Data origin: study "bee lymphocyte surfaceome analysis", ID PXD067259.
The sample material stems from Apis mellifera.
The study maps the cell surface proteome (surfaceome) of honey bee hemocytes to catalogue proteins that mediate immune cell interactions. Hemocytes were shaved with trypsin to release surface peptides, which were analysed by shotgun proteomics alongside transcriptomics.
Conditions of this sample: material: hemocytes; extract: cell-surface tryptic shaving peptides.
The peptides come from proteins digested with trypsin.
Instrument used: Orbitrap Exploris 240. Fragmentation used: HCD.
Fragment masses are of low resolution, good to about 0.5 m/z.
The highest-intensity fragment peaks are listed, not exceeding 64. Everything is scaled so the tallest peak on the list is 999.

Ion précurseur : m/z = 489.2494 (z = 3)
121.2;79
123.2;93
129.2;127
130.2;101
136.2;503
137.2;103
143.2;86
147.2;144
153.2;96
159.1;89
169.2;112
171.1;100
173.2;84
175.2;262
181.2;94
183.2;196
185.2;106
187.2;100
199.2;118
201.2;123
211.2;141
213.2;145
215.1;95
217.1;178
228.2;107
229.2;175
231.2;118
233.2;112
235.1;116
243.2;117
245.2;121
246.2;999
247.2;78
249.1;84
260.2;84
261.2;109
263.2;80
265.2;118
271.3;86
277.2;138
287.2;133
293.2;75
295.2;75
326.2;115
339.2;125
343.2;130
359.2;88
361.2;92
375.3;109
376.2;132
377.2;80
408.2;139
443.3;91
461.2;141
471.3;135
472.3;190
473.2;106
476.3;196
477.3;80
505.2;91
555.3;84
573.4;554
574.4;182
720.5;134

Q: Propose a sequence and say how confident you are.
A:
  YEDPLQFPTSLR, 0.99

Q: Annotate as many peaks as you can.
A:
136.2,imm. Y
175.2,y1
265.2,a2
293.2,b2
375.3,y3
408.2,b3
476.3,y4
477.3,y4 isotope
505.2,b4
573.4,y5
574.4,y5 isotope
720.5,y6

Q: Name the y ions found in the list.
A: y1, y3, y4, y5 and y6.